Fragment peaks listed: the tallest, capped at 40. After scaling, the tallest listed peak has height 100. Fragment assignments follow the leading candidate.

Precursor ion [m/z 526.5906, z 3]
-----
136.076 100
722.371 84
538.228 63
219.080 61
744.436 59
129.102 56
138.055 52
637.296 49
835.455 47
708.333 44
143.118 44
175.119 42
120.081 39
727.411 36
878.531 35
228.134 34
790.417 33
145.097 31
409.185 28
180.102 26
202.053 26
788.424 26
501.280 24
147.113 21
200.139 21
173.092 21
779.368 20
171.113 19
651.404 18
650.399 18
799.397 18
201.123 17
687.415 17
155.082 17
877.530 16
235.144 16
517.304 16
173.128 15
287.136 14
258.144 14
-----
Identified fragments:
175.119  y1 +R
409.185  y3 +AM(diox)
538.228  y4 +E
637.296  y5 +V
708.333  y6 +A
779.368  y7 +A
171.113  b2 +GL
799.397  b8
143.118  a2
Candidate: GLKNEADAAAVEAM(diox)R - 90%
Formula: C63H108N20O25S
Theoretical neutral mass: 1576.7515 Da
Mass error: -1.0 ppm
Explained intensity: 24%
Bonds covered: 7 of 14
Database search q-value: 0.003
Order taken from the database: G1-L2, K3-A8, A13-M14

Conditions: The digesting enzyme was trypsin. Measured on Q Exactive (HCD).